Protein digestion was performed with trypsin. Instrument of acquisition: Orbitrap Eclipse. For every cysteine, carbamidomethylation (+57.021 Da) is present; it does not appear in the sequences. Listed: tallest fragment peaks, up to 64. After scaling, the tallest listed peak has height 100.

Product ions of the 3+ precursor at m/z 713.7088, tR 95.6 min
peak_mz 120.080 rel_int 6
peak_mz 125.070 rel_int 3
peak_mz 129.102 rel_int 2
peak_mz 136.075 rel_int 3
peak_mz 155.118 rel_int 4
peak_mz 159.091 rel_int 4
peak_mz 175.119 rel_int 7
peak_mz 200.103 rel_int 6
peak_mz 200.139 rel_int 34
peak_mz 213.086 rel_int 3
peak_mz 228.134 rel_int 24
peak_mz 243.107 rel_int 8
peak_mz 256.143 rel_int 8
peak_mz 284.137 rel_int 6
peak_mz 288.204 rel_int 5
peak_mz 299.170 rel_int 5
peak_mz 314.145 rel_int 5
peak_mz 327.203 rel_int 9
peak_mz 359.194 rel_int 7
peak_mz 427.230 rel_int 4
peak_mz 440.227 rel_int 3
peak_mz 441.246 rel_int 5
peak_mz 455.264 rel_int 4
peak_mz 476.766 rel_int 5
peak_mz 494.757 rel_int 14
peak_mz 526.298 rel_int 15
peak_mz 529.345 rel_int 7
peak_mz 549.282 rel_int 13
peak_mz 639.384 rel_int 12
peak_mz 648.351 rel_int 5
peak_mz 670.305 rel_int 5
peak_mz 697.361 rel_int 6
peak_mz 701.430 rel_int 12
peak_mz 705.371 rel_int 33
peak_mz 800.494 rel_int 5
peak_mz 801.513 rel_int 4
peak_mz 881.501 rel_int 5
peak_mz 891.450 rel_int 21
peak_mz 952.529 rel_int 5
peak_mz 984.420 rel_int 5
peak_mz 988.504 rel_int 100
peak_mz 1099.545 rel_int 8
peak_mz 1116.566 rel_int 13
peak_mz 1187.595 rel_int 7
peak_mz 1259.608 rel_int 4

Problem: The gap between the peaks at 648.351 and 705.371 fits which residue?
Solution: Gap: 57.020 | Match: glycine (G) | Residue mass: 57.021

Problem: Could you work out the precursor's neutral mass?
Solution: 2138.105 Da [(m/z − 1.00728) × 3].

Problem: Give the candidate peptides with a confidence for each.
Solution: NIVQAINQAAQPWGVTCLR
Posterior probability: 99%
Alternatives: n/a

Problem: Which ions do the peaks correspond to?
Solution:
| m/z | ion |
|---|---|
| 159.091 | Imm-W |
| 175.119 | y1 |
| 200.103 | internal QA |
| 200.139 | a2 |
| 228.134 | b2 |
| 243.107 | internal NQ |
| 256.143 | internal PW-CO |
| 284.137 | internal PW |
| 288.204 | y2 |
| 299.170 | internal VQA |
| 314.145 | internal NQA |
| 327.203 | b3 |
| 427.230 | internal QAIN |
| 440.227 | internal PWGV |
| 455.264 | b4 |
| 494.757 | y8++ |
| 526.298 | b5 |
| 549.282 | y4 |
| 639.384 | b6 |
| 648.351 | y5 |
| 705.371 | y6 |
| 891.450 | y7 |
| 952.529 | b9 |
| 988.504 | y8 |
| 1099.545 | y9-NH3 |
| 1116.566 | y9 |
| 1187.595 | y10 |

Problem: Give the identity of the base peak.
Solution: The peak at m/z 988.504 is y8: the last 8 residues (PWGVTCLR), charge 1+.